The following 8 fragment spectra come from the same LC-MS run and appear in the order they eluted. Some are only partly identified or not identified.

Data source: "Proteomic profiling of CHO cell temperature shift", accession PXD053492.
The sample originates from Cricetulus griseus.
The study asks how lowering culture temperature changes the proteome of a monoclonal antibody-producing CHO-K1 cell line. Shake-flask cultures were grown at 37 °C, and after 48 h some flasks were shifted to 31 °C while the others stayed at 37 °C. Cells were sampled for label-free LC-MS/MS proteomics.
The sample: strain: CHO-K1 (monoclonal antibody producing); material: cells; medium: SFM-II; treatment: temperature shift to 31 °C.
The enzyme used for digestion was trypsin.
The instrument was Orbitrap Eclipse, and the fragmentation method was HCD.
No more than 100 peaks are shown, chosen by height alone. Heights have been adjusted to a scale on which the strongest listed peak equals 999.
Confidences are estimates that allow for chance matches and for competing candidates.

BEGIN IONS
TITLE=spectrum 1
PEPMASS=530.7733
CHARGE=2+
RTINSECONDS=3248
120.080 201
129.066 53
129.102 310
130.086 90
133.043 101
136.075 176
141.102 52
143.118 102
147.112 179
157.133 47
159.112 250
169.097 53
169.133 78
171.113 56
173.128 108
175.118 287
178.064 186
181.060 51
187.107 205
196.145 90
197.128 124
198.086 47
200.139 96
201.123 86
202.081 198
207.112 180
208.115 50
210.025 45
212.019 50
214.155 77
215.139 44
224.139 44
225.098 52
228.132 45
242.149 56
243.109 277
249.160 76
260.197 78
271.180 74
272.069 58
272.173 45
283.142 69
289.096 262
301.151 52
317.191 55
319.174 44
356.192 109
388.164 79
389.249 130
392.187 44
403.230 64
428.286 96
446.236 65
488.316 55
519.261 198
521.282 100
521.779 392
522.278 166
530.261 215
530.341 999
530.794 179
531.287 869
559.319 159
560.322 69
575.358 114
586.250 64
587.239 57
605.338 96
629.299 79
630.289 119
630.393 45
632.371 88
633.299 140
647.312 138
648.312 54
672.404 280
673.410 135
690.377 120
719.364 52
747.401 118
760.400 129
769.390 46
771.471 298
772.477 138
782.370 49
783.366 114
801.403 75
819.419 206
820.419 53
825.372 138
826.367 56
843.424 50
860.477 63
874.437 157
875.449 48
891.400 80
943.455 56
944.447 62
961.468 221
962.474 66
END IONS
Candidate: VSNLQYLHS (very strong)
Order not shown by the fragments: H8-S9
Ions assigned:
y2	243.109
a2	159.112
y8	961.468
b2	187.107
y4	519.261
immonium Y	136.075
y7	874.437
y5	647.312
y6	760.400
y5-NH3	630.289
y3	356.192
y5-H2O	629.299
b7-NH3	801.403
b3-H2O	283.142
y8 isotope	962.474
y8-NH3	944.447
y8-H2O	943.455
y5 isotope	648.312
b2-H2O	169.097
y2-H2O	225.098
b3	301.151

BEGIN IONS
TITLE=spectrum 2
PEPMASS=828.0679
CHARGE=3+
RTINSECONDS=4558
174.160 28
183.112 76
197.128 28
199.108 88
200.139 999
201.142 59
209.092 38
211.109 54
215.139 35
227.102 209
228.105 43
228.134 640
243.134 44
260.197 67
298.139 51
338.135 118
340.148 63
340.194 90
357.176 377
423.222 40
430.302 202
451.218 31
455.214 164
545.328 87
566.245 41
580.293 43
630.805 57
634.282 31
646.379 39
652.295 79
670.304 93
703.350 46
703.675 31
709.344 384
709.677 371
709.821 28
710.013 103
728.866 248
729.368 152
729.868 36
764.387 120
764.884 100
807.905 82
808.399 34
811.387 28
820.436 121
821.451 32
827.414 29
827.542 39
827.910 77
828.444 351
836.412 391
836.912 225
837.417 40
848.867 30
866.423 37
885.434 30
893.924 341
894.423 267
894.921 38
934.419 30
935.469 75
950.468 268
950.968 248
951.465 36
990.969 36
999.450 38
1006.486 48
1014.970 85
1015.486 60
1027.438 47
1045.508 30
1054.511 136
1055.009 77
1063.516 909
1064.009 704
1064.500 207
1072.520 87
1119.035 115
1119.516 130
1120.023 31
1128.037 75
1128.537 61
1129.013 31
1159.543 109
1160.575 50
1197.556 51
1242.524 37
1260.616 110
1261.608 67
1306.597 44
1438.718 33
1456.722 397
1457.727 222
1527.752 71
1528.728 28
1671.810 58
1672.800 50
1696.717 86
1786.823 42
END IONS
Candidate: NIEPELDGSAPVTSHDSSTN(+0.98)GLIK (very strong)
Order not shown by the fragments: N1-I2, P4-E5, P11-V12, G21-L22, I23-K24
Ions assigned:
a2	200.139
y21++	1063.516
b2	228.134
y14	1456.722
y17++	836.412
y21+++	709.344
b3	357.176
y21+++ isotope	709.677
y18++	893.924
y19++	950.468
y18++ isotope	894.423
y19++ isotope	950.968
y14++	728.866
y17++ isotope	836.912
y14 isotope	1457.727
internal-EP	227.102
y4	430.302
internal-PELD	455.214
y14++ isotope	729.368
y10-H2O	1054.511
y22-NH3++	1119.516
y8	820.436
y15++	764.387
y22-H2O++	1119.035
y12	1260.616
y11	1159.543
y21+++ 2nd isotope	710.013
y15++ isotope	764.884
internal-EP-CO	199.108
y10	1072.520
y5	545.328
y16++	807.905
y9	935.469
y22++	1128.037
y15	1527.752
y2	260.197
b3-NH3	340.148
y22++ isotope	1128.537
a2 isotope	201.142
y17	1671.810
y12++	630.805
b2-NH3	211.109
y17 isotope	1672.800
y20-NH3++	1006.486
b13-NH3	1306.597
internal-IE	243.134
internal-EP isotope	228.105
y18	1786.823
b5-NH3	566.245
y17++ 2nd isotope	837.417
y6	646.379
internal-EP-H2O	209.092
y18++ 2nd isotope	894.921
y14++ 2nd isotope	729.868
y19++ 2nd isotope	951.465
internal-IE-CO	215.139
y16++ isotope	808.399
y14-H2O	1438.718
y22-NH3++ isotope	1120.023
internal-PV	197.128
b7	811.387

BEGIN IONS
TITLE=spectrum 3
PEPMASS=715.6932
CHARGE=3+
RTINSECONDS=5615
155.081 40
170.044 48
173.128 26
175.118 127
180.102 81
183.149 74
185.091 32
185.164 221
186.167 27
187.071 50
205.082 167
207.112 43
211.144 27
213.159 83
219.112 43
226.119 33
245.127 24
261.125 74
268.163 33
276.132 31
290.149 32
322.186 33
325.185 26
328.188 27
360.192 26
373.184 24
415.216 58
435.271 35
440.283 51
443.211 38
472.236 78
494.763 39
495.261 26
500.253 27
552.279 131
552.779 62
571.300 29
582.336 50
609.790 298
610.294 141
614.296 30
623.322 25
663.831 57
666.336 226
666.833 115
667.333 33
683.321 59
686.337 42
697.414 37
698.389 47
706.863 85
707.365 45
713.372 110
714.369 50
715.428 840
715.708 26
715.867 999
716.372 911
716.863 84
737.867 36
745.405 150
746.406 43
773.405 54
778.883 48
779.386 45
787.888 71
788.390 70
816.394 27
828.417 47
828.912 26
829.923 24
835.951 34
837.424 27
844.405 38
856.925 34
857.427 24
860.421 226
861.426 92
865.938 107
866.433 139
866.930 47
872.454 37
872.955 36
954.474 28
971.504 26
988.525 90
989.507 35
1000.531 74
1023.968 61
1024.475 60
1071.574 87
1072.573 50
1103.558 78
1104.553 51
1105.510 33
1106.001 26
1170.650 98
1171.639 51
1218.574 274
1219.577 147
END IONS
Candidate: YKGQHVPGSPFQFTVGPLGE (strong)
Order not shown by the fragments: Y1-H5, P7-S9, P10-Q12, F13-T14, P17-L18, G19-E20
Ions assigned:
y2	205.082
b16++ isotope	866.433
b6	713.372
b16++	865.938
y5	472.236
b14++	787.888
b14++ isotope	788.390
y4	415.216
b12++	663.831
y2-H2O	187.071
b14-H2O++	778.883
b16++ 2nd isotope	866.930
b15-H2O++	828.417
b14-H2O++ isotope	779.386
b16-H2O++	856.925
b5	614.296
y6	571.300
b9	954.474
b15++	837.424
b15-H2O++ isotope	828.912
b16-H2O++ isotope	857.427

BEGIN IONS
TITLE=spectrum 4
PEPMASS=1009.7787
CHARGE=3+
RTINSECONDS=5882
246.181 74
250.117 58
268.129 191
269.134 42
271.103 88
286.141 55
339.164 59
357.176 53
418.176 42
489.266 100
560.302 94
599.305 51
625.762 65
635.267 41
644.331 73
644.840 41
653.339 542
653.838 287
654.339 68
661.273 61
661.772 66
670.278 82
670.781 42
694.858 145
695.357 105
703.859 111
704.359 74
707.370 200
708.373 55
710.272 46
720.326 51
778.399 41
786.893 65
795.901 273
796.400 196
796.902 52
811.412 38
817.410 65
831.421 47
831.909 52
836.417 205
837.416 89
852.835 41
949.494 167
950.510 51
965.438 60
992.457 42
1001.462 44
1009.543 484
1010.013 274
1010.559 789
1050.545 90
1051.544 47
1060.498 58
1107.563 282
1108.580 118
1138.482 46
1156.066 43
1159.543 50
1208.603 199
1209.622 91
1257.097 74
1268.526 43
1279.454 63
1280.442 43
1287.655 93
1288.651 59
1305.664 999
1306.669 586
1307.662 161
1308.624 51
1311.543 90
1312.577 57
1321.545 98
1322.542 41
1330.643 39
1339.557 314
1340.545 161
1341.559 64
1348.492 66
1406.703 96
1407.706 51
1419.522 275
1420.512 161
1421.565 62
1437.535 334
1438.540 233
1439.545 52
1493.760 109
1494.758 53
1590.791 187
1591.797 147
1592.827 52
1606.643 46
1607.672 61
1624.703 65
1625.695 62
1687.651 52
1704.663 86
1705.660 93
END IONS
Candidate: SNS(+79.97)FSDEREFSAPSTPTGTLEFAGGEVK (very weak) / S(+79.97)NSFSDEREFSAPSTPTGTLEFAGGEVK (very weak) / SNSFS(+79.97)DEREFSAPSTPTGTLEFAGGEVK (very weak)
Ions assigned (first sequence):
y13	1305.664
y13 isotope	1306.669
y13++	653.339
b12	1437.535
b12-H3PO4	1339.557
y13++ isotope	653.838
y11	1107.563
b12-H2O	1419.522
y16++	795.901
b12 isotope	1438.540
y8	836.417
y7	707.370
y12	1208.603
y16++ isotope	796.400
internal-PST-H2O	268.129
y16	1590.791
y9	949.494
y13 2nd isotope	1307.662
y16 isotope	1591.797
y14-H2O++	694.858
y14++	703.859
y15	1493.760
y14-H2O++ isotope	695.357
y5	489.266
y14	1406.703
y6	560.302
b15-H2O isotope	1705.660
y13-H2O	1287.655
y10	1050.545
y8 isotope	837.416
b3-H3PO4	271.103
b15-H2O	1704.663
b12-H3PO4++	670.278
y2	246.181
y14++ isotope	704.359
y13-H2O++	644.331
y13++ 2nd isotope	654.339
b11-H2O	1348.492
y16-H2O++	786.893
b10	1279.454
y13-H2O isotope	1288.651
y7 isotope	708.373
internal-PST	286.141
y15 isotope	1494.758
internal-APST	357.176
y16++ 2nd isotope	796.902
b12 2nd isotope	1439.545
internal-PTGTLE	599.305
y14 isotope	1407.706
y17++	831.421
y10 isotope	1051.544
b11-H3PO4	1268.526
internal-PST-H2O isotope	269.134
b12-H3PO4++ isotope	670.781
b4-H3PO4	418.176
b15-H2O++	852.835

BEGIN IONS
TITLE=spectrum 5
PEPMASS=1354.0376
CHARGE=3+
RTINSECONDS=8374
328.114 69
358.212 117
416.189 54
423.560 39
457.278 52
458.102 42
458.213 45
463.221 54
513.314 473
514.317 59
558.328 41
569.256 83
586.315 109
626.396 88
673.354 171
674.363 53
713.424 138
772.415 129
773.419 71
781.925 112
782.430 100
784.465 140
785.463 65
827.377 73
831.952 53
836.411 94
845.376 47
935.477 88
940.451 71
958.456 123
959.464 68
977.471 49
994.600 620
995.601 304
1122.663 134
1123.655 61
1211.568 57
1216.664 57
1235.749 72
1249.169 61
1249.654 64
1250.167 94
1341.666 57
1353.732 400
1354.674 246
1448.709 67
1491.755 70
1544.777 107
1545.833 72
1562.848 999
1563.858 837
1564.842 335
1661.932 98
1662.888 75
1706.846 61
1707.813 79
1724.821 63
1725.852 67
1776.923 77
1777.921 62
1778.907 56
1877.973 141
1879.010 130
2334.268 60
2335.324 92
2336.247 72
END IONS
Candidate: TWQTSASTISASNLIYPIFVTDVPDDIQPIASLPGIAR isolated at M+2 (strong)
Order not shown by the fragments: T1-Q3, T4-L14, P17-V20, P24-D26, P29-I30, P34-R38
Ions assigned:
y15	1562.848
y15 isotope	1563.858
y10	994.600
y5	513.314
y10 isotope	995.601
internal-PIFVTD	673.354
y18	1877.973
y8	784.465
y7	713.424
y11	1122.663
b9-H2O	958.456
internal-PIF	358.212
y15++	781.925
b15-NH3	1544.777
y15++ isotope	782.430
y16	1661.932
y6	626.396
internal-PDDIQ	569.256
b16-NH3	1707.813
y17	1776.923
y12	1235.749
y15-NH3	1545.833
internal-PDD	328.114
b9-H2O isotope	959.464
b14	1448.709
y8 isotope	785.463
b16	1724.821
y17 isotope	1777.921
b16-H2O	1706.846
y23++	1249.169
y22	2334.268
y5 isotope	514.317
internal-FVTD	463.221
b3	416.189
internal-PIFVTD isotope	674.363
internal-PIFV	457.278
b8-H2O	845.376
internal-PIFVT	558.328

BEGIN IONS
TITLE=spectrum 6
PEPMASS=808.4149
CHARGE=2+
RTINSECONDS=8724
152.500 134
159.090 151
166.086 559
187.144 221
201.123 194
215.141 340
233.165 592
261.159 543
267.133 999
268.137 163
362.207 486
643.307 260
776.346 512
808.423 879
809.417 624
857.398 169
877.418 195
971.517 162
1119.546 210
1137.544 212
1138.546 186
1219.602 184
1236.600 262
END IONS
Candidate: FLTPDFTSLDVLTF (strong)
Order not shown by the fragments: F1-L2, P4-D10, V11-L12
Ions assigned:
y2	267.133
a2	233.165
y1	166.086
b2	261.159
b3	362.207
internal-LT	215.141
internal-LT-CO	187.144
b10	1137.544
internal-SL	201.123
b10 isotope	1138.546
y2 isotope	268.137

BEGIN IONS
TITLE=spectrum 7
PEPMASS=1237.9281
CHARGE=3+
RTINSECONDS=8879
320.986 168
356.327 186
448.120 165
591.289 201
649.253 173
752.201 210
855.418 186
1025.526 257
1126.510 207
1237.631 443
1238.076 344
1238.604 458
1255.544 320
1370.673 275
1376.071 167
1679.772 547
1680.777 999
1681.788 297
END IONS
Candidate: DVAQEALGAAVIGIDEGQFFPDIVEFC(+57.02)EVMANAGK isolated at M+1 (weak)
Ions assigned:
y15 isotope	1680.777
y15	1679.772
y11	1255.544
y15 2nd isotope	1681.788
b11	1025.526
y10	1126.510
y6	591.289
b9	855.418

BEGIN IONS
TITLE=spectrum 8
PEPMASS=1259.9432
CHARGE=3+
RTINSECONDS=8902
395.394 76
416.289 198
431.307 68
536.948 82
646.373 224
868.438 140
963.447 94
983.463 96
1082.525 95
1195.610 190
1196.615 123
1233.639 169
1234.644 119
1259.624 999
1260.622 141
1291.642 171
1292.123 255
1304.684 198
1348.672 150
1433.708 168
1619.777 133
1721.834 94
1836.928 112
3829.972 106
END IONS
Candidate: DVPLNC(+57.02)NGLVIPSN(+0.98)TSFLDTWEAMEDLVTEGLVK (strong)
Order not shown by the fragments: D1-L9, P12-T20, M24-V28, T29-E30, G31-K34
Ions assigned:
y23++	1292.123
y6	646.373
y12	1304.684
y4	416.289
b11	1195.610
y11	1233.639
y13	1433.708
y24++	1348.672
y14	1619.777
b11 isotope	1196.615
y11 isotope	1234.644
b9	983.463
b10	1082.525